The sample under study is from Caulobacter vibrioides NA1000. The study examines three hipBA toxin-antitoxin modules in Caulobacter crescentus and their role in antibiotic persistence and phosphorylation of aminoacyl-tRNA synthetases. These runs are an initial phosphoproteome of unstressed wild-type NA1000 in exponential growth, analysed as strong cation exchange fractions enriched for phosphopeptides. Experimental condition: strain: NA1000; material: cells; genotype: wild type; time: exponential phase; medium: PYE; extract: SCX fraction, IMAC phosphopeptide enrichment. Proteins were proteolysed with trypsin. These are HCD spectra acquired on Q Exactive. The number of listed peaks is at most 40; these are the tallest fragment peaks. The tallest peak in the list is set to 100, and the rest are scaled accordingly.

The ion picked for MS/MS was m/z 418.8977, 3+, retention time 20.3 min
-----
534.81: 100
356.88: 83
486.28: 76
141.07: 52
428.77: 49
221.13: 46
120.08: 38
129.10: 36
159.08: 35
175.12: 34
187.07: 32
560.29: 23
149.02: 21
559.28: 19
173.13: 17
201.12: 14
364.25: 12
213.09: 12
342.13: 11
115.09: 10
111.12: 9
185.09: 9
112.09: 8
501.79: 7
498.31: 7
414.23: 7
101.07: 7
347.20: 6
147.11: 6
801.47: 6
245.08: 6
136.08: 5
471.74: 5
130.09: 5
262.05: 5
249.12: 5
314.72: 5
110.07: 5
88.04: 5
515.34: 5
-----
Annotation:
- 88.04: Imm-D
- 112.09: Imm-R-17
- 159.08: a2
- 175.12: y1
- 185.09: int(DP-28)
- 187.07: b2
- 213.09: int(DP)
- 245.08: int(DE)
- 314.72: y5^2+
- 342.13: int(PDE)
- 356.88: y9^3+
- 364.25: y6^2+
- 428.77: y7^2+
- 486.28: y8^2+
- 498.31: y4-17
- 515.34: y4
- 534.81: y9^2+
Likeliest peptide: ADPDEVLALRR
Confidence: 99%
Mods: none; Monoisotopic mass: 1253.6728 Da; Mass error: -1.2 ppm; Bonds covered: 7 of 10; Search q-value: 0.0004; Protein match: Lumazine-binding domain protein (CCNA_00889, A0A0H3C5U5); Location: 63-73; Organism: Caulobacter vibrioides; Observed mass: 1253.671 Da